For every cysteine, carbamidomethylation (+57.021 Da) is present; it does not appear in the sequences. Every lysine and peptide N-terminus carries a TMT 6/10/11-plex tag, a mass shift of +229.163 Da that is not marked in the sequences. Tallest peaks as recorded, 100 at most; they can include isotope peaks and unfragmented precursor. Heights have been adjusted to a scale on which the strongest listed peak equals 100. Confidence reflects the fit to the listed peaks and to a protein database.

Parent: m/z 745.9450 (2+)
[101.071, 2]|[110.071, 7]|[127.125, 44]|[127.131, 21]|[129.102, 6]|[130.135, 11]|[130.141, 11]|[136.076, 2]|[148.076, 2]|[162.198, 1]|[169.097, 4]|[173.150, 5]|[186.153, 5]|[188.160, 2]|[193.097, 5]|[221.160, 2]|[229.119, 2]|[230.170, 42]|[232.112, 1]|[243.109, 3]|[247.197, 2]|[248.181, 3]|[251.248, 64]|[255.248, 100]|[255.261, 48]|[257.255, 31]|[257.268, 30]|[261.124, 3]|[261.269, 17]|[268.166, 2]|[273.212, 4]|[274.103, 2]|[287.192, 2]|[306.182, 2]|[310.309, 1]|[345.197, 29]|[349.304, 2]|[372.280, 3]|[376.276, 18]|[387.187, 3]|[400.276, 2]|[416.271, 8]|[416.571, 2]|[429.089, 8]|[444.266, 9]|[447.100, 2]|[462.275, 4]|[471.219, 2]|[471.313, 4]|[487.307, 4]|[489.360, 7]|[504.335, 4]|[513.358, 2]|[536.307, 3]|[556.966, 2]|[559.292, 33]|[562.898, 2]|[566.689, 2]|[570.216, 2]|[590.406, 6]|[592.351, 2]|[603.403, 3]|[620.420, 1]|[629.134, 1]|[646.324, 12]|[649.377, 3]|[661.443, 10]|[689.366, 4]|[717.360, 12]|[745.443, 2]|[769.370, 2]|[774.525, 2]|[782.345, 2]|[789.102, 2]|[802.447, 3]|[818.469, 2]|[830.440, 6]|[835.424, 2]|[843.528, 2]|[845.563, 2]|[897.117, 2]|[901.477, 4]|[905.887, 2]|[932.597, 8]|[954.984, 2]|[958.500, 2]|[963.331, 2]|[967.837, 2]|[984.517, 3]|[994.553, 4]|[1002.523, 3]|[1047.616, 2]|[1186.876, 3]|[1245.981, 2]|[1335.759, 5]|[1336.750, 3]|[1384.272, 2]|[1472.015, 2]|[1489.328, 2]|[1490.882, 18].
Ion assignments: 376.28 = y1 +K, 489.36 = y2 +I, 590.41 = y3 +T, 661.44 = y4 +A, 774.53 = y5 +I, 845.56 = y6 +A, 932.60 = y7 +S, 1047.62 = y8 +N[+0.9840], 345.20 = b1 +D, 444.27 = b2 +V, 559.29 = b3 +N[+0.9840], 646.32 = b4 +S, 717.36 = b5 +A, 830.44 = b6 +I, 901.48 = b7 +A, 1002.52 = b8 +T, 984.52 = b8-H2O, 416.27 = a2, 689.37 = a5, 802.45 = a6, 1490.88 = prec, 274.10 = int(N[+0.9840]SA), 387.19 = int(N[+0.9840]SAI), 230.17 = tag ion, 127.13 = tag reporter, 127.13 = tag reporter, 130.14 = tag reporter, 130.14 = tag reporter
Call: DVN[+0.9840]SAIATIK
Match confidence: very high, 99%
Modifications: deamidation on N3 | Elemental formula: C60[13C]8H117N13[15N]2O21 | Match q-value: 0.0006 | Precursor neutral mass: 1489.875 Da | Order taken from the database: none

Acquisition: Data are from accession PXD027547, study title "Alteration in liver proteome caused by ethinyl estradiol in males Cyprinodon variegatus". Species sampled: Cyprinodon variegatus. Sample details: run type: fraction series; material: liver; sex: male; TMT mix: 5 ethinyl estradiol 100 ng/L pools and 5 solvent control (DMSO) pools; time: 7 days exposure. The digestion used trypsin. Run on LTQ Orbitrap Elite.